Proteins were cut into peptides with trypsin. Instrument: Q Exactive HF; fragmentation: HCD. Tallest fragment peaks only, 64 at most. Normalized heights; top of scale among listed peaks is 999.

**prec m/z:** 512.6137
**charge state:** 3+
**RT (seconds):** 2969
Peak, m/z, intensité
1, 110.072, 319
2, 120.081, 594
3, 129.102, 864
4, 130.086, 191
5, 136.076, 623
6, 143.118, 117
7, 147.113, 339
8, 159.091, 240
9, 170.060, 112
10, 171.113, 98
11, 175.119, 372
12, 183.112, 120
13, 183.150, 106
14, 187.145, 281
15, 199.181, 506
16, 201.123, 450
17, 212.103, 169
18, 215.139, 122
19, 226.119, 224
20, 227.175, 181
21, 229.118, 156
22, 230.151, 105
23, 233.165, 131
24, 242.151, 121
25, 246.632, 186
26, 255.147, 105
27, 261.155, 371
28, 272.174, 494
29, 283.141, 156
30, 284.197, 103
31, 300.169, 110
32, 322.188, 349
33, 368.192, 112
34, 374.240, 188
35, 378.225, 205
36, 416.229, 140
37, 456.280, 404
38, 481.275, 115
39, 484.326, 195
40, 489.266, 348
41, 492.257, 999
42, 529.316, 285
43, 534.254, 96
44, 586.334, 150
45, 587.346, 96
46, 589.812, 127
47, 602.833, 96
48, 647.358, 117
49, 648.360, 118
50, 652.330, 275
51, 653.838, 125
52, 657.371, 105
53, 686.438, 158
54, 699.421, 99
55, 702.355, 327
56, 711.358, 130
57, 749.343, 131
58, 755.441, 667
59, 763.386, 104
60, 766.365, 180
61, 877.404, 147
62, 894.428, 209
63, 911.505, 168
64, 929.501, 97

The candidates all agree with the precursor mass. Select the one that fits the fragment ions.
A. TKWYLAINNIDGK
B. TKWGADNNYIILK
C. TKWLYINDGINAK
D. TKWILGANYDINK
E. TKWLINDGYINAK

D, i.e. TKWILGANYDINK. In terms of matched b and y ions, the counts are 4 for A, 5 for B, 6 for C, 12 for D and 7 for E.

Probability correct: 0.99
Annotation: [(129.102, "y1-H2O"), (130.086, "y1-NH3"), (136.076, "imm Y"), (147.113, "y1"), (159.091, "imm W"), (230.151, "b2"), (242.151, "int. LGA"), (261.155, "y2"), (284.197, "int. ILG"), (374.240, "y3"), (416.229, "b3"), (489.266, "y4"), (529.316, "b4"), (652.330, "y5"), (653.838, "y11++"), (699.421, "b6"), (749.343, "y6-NH3"), (766.365, "y6"), (877.404, "y8-NH3"), (894.428, "y8")]